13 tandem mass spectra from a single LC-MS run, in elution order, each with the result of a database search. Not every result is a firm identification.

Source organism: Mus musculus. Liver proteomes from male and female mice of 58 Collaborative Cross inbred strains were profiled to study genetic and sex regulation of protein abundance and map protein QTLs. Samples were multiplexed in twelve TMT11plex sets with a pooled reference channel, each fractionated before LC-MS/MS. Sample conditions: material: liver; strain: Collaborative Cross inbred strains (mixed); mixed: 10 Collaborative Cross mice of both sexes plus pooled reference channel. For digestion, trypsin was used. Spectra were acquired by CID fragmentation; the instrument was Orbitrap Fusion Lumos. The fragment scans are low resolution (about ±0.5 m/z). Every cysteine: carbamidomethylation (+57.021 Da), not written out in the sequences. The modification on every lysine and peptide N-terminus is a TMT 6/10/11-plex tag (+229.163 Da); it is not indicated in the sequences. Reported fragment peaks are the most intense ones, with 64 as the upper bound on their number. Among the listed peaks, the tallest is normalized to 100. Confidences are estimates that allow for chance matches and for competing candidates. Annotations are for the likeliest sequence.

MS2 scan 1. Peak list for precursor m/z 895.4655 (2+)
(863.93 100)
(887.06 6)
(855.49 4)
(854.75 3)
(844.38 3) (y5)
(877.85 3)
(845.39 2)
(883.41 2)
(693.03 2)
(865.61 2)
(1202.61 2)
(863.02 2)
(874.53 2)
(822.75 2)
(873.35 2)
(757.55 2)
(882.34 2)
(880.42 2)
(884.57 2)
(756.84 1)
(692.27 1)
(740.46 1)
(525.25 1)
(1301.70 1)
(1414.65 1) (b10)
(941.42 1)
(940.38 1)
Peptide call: M(ox)LVQNDMSSYK
P(correct): 60%

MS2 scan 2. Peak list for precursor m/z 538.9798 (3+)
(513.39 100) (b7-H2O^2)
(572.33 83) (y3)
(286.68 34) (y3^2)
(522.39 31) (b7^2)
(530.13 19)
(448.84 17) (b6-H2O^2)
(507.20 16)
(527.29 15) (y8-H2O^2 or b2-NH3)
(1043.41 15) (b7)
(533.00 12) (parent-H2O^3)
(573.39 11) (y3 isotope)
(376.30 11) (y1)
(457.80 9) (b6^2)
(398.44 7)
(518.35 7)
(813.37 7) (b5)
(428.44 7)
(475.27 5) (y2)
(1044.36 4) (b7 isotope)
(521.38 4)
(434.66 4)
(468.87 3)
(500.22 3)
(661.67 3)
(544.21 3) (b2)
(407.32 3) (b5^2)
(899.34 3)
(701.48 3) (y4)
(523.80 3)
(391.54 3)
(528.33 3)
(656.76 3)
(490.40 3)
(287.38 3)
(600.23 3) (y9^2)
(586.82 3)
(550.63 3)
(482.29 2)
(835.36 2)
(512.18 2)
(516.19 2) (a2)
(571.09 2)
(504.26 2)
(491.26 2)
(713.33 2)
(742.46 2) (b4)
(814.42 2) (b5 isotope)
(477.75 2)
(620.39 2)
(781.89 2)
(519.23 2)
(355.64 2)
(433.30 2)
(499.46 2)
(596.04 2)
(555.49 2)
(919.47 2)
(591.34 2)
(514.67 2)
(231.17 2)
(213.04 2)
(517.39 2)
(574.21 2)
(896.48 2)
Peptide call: WQPTATEPVK
P(correct): 99%
Mods: only the fixed ones | Formula: C69[13C]8H121N15[15N]2O20 | Bond coverage: 8 of 9

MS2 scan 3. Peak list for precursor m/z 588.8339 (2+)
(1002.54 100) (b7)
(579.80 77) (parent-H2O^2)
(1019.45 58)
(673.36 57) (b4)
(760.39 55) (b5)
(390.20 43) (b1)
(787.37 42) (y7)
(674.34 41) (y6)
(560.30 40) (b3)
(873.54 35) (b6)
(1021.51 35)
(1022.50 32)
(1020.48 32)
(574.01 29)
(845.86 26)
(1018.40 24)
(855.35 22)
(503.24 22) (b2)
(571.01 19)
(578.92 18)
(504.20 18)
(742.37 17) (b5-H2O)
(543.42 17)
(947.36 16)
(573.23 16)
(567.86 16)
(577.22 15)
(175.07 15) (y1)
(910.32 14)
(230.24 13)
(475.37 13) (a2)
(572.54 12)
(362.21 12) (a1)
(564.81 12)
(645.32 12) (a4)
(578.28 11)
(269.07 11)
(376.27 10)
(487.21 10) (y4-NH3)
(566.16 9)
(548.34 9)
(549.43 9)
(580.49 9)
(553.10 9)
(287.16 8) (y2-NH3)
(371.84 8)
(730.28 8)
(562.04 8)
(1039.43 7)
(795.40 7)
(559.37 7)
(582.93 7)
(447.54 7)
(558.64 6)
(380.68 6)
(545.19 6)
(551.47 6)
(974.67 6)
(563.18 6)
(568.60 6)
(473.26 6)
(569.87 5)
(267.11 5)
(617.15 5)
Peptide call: CLGISLER
P(correct): 99%
Mods: only the fixed ones | Formula: C47[13C]4H90N13[15N]O15S | Bond coverage: 7 of 7

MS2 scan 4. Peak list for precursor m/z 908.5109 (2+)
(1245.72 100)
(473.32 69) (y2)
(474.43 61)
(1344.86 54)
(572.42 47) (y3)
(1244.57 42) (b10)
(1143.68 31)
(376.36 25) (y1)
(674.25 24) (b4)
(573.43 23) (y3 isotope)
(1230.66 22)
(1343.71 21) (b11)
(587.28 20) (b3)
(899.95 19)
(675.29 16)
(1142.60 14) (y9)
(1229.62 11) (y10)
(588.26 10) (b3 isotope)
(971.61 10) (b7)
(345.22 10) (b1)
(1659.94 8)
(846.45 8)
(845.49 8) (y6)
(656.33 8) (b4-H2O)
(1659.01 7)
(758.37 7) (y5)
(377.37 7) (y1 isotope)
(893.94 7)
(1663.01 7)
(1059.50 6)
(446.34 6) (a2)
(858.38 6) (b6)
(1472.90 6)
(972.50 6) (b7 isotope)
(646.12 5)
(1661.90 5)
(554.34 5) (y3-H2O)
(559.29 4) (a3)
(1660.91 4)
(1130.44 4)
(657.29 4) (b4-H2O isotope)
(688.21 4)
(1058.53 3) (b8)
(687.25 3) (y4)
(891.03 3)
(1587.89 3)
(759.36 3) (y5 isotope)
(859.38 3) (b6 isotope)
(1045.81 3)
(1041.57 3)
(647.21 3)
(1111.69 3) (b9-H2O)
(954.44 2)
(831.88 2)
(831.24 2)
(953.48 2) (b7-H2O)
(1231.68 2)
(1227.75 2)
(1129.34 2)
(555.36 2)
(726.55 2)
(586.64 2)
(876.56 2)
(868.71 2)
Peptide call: DEISPSLSADVPK
P(correct): 99%
Mods: only the fixed ones | Formula: C74[13C]8H136N16[15N]2O27 | Bond coverage: 10 of 12

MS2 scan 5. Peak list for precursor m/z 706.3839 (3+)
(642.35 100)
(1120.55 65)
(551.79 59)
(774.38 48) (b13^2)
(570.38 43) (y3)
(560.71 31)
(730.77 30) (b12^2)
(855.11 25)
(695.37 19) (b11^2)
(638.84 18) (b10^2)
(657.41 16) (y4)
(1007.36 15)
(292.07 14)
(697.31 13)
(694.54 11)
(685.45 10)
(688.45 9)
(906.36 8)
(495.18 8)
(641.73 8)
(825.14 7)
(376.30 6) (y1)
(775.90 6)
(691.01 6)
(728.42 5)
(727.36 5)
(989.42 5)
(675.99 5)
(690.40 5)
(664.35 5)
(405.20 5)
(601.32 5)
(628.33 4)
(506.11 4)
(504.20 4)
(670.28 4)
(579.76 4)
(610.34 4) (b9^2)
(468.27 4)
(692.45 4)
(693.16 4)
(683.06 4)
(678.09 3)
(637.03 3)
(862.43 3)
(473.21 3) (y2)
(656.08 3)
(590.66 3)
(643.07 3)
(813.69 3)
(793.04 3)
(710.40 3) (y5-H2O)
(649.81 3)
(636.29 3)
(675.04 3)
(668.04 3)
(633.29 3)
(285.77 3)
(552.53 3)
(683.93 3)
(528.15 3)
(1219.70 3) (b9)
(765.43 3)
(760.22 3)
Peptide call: DDTTELDSLGLASPPK
P(correct): 90%
Mods: only the fixed ones | Formula: C86[13C]8H155N19[15N]2O33 | Bond coverage: 7 of 15

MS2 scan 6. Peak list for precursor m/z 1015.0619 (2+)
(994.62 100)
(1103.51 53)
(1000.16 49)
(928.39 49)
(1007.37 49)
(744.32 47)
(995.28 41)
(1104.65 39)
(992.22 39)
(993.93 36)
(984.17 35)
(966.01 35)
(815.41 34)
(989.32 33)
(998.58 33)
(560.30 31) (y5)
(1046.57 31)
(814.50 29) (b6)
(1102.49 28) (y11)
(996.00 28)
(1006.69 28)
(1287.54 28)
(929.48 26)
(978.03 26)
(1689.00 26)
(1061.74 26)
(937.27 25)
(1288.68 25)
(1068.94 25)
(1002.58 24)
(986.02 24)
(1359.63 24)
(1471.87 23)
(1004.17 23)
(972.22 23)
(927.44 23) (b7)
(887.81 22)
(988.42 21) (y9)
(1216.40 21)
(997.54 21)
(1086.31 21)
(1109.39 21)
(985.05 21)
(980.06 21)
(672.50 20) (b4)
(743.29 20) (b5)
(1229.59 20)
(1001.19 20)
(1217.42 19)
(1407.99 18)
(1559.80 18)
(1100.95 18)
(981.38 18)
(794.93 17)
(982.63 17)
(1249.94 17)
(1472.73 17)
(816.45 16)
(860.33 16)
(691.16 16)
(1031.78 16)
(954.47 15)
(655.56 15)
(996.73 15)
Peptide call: LESLAAIGGGELESVQAR
P(correct): 90%
Mods: only the fixed ones | Formula: C84[13C]4H150N23[15N]O30 | Bond coverage: 6 of 17

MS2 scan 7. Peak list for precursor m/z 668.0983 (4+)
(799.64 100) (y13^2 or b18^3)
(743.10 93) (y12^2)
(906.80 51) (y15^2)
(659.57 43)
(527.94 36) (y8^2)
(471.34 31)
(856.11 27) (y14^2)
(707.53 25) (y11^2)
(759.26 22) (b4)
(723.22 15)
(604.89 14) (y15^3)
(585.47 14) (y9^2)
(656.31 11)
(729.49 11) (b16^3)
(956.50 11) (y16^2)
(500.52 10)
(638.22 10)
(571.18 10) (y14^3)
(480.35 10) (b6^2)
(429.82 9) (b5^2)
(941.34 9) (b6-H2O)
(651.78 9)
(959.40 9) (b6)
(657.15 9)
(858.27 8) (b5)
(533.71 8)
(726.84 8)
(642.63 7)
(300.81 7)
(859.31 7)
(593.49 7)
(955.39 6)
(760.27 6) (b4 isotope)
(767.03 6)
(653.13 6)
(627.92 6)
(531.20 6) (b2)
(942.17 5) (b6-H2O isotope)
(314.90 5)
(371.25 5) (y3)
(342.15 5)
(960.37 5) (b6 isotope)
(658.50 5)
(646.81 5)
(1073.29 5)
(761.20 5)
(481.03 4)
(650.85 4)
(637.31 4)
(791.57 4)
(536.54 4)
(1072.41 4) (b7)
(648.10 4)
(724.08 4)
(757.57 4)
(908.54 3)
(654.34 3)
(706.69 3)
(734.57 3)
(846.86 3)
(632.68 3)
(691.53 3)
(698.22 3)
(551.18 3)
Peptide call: DWPMVTLIAEDDRHYNIPVR
P(correct): 99%
Mods: only the fixed ones | Formula: C117[13C]4H186N31[15N]O34S | Bond coverage: 11 of 19

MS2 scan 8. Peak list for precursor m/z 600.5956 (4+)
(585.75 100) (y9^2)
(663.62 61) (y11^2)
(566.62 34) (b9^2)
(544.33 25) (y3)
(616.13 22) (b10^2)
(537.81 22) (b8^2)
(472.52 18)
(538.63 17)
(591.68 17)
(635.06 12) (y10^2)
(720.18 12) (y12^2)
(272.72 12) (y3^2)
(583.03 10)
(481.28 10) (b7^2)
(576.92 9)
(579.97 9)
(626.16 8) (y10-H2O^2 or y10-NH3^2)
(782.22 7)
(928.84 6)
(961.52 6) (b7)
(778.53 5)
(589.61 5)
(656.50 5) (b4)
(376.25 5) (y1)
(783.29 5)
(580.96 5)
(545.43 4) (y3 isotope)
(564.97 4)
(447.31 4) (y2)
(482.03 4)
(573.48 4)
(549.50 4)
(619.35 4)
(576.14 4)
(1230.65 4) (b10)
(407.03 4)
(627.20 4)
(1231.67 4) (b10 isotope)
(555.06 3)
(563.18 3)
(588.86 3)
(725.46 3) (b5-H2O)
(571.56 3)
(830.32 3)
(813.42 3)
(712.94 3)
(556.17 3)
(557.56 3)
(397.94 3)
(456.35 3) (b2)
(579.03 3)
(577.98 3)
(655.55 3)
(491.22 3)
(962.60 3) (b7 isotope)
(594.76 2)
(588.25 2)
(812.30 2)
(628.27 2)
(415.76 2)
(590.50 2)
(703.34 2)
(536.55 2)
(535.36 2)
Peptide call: IITVSSMLGVPAQEEAPAK
P(correct): 99%
Mods: only the fixed ones | Formula: C101[13C]8H185N23[15N]2O32S | Bond coverage: 9 of 18

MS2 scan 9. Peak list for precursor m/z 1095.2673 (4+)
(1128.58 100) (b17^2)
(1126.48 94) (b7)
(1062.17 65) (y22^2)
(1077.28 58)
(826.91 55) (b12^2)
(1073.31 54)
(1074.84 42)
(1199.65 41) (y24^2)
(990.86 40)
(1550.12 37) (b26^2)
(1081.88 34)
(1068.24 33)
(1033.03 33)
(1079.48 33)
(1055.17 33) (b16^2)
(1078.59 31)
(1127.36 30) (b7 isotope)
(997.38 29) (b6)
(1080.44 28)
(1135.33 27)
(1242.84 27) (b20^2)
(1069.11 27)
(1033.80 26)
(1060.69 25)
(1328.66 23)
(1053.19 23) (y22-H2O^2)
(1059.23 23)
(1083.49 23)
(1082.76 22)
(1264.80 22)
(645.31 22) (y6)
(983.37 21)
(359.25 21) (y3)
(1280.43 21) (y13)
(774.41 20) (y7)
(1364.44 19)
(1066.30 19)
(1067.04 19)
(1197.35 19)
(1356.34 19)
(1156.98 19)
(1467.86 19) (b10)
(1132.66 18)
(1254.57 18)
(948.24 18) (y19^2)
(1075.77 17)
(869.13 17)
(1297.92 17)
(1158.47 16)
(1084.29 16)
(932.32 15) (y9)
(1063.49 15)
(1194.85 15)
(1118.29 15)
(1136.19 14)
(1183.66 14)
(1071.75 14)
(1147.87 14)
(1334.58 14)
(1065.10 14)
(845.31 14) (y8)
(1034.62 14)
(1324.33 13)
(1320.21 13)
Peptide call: M(ox)YTDIQEPMLNAAQEQFGGNPFASLVSSSSSAEGTQPSR
P(correct): 90%
Mods: oxidation on M1 | Formula: C183[13C]4H290N49[15N]O67S2 | Bond coverage: 14 of 38

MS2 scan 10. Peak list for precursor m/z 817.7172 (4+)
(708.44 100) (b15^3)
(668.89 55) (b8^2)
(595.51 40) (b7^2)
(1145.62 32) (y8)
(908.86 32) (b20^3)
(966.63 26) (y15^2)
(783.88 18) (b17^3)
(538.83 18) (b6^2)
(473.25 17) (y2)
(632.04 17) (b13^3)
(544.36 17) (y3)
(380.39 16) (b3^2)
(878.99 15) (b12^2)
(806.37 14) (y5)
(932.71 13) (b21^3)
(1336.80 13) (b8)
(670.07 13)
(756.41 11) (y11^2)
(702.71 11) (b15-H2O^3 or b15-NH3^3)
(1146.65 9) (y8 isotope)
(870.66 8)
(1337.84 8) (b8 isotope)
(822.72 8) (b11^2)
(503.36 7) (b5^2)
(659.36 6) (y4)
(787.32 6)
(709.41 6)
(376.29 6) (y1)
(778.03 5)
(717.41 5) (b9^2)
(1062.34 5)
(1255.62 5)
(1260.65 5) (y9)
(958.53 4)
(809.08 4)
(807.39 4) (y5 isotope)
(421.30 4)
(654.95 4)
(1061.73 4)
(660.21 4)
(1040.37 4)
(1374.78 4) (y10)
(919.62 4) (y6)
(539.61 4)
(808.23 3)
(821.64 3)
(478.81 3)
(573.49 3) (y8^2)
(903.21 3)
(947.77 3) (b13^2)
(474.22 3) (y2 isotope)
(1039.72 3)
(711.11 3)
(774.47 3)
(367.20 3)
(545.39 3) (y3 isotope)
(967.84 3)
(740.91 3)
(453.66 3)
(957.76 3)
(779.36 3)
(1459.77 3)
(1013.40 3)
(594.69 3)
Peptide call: KGDFVALFPPLIHNDPEIFDAPK
P(correct): 99%
Mods: only the fixed ones | Formula: C147[13C]12H242N31[15N]3O39 | Bond coverage: 17 of 22

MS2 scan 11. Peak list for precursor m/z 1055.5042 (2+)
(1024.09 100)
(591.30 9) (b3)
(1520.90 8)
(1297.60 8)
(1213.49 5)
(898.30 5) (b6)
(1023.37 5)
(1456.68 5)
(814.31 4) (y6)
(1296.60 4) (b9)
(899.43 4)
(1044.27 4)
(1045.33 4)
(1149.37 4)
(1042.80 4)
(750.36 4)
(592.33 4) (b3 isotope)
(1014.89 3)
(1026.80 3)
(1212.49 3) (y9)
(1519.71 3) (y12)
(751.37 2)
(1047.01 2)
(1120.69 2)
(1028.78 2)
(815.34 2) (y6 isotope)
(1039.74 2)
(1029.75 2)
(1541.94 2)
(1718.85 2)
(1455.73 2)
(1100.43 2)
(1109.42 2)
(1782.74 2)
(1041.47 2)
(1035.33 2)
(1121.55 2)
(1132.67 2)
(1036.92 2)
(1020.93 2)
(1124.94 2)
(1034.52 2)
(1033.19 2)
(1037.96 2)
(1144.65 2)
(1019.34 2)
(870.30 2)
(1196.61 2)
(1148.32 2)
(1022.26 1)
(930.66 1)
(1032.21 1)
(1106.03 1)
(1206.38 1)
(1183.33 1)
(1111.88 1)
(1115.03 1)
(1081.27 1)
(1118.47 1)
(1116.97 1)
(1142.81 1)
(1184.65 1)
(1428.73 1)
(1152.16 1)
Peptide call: VFDSGYPWDM(ox)IFMTR
P(correct): 50%
Other possibilities: VFDSGYPWDMIFM(ox)TR (40%)
Same sequence; the site is what is uncertain.

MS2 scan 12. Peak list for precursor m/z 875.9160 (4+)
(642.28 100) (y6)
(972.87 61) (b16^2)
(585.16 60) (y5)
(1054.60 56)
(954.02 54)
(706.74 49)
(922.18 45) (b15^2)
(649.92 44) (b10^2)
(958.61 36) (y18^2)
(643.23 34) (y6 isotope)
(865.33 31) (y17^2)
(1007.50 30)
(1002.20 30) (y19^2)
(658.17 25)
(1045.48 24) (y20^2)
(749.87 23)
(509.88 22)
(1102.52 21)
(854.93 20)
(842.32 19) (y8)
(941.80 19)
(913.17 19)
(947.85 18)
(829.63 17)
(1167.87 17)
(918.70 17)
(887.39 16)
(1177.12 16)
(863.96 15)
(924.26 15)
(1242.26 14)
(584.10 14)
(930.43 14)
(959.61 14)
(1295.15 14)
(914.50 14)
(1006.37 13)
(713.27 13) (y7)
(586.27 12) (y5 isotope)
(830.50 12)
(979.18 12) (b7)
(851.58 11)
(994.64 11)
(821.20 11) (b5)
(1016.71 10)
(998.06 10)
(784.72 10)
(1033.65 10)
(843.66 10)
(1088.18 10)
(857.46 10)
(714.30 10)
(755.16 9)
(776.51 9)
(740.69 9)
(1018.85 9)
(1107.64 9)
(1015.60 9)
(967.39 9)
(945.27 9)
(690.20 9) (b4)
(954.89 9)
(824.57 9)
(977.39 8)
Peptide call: ACQTMGTGMMLSSWATSSIEEVAEAGPEALR
P(correct): 99%
Mods: only the fixed ones | Formula: C143[13C]4H239N38[15N]O51S4 | Bond coverage: 14 of 30

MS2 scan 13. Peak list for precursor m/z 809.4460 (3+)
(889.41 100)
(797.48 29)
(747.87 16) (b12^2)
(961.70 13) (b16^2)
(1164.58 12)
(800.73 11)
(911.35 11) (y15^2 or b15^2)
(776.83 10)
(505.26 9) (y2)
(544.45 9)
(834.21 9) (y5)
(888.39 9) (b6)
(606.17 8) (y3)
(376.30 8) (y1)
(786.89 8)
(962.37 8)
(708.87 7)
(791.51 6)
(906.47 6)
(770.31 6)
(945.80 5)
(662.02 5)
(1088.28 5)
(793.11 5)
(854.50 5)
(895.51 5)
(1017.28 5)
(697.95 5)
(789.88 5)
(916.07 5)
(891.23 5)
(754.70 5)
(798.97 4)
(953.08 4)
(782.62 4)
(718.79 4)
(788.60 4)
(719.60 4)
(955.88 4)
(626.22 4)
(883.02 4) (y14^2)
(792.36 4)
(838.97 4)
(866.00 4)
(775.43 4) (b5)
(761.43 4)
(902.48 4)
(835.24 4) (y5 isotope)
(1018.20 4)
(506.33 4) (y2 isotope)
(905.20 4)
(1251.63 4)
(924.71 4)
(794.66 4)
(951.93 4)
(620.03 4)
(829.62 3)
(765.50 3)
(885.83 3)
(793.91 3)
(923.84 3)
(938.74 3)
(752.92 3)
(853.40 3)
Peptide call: DIFGLLQAYADGVDLTEK
P(correct): 99%
Mods: only the fixed ones | Formula: C105[13C]8H178N22[15N]2O34 | Bond coverage: 8 of 17